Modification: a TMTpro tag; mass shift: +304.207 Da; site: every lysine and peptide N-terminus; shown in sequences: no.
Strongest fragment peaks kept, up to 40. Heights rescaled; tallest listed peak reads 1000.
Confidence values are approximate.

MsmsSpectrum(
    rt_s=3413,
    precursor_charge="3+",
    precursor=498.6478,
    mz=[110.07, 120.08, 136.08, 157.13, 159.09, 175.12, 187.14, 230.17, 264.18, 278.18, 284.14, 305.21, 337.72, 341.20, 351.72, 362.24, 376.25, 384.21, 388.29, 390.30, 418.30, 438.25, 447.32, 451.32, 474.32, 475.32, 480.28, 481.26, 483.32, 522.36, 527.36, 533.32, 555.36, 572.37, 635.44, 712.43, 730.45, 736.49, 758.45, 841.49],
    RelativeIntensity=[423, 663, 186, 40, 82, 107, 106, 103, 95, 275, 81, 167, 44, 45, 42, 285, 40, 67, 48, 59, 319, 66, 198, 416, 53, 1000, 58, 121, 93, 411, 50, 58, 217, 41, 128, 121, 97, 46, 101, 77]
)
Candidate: GLPWTLAK (prob. 99%)
Modified residues: only the fixed ones | Mass error: -3.1 ppm | Explained intensity: 47% | Cleavages seen: 7 of 7 | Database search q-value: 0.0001 | Source protein: Oxaloacetate tautomerase FAHD1, mitochondrial (FAHD1, Q6P587) | Protein positions: 113-120 | Organism: Homo sapiens | Stretches of unproven order: none
Fragment matches:
159.09,immonium W
284.14,int. PW
305.21,tag ion
362.24,b1
447.32,a2
451.32,y1
475.32,b2
522.36,y2
572.37,b3
635.44,y3
730.45,a4
736.49,y4
758.45,b4
841.49,b5-H2O

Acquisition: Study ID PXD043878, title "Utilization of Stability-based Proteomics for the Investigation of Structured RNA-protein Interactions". The sample was sourced from Homo sapiens. Experimental condition: strain: LNCaP; material: nuclear lysate. Protein cleavage by trypsin. MS2 spectra: HCD, acquired on Orbitrap Exploris 480.